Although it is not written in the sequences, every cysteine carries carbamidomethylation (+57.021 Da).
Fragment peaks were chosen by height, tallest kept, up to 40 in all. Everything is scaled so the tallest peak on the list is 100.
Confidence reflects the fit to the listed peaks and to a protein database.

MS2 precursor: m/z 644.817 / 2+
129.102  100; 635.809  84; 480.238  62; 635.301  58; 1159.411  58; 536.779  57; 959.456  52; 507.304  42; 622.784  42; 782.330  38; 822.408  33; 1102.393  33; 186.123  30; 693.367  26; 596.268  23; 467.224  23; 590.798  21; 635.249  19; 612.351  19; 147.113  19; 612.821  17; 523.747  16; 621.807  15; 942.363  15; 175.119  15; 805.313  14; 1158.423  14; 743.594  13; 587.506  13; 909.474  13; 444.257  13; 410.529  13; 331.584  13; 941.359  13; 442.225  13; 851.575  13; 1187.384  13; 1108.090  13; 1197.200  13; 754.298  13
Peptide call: SELHEADKGFR - almost certain
Molecular formula: C55H85N17O19 | Monoisotopic mass: 1287.6208 Da | Matched intensity: 39% | Cleavages seen: 6 of 10 | Neutral mass: 1287.619 Da | Order not shown by the fragments: S1-E2, A6-D7, K8-F10
Assignments:
635.809	precursor-H2O++
480.238	y8++
536.779	y9++
507.304	y4+
782.330	b7+
822.408	y7+
186.123	internal-KG
693.367	y6+
596.268	b5+
467.224	b4+
175.119	y1+

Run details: Sample details: run type: standard. Method used for fragmentation: HCD. Sample: chemically synthesised peptides.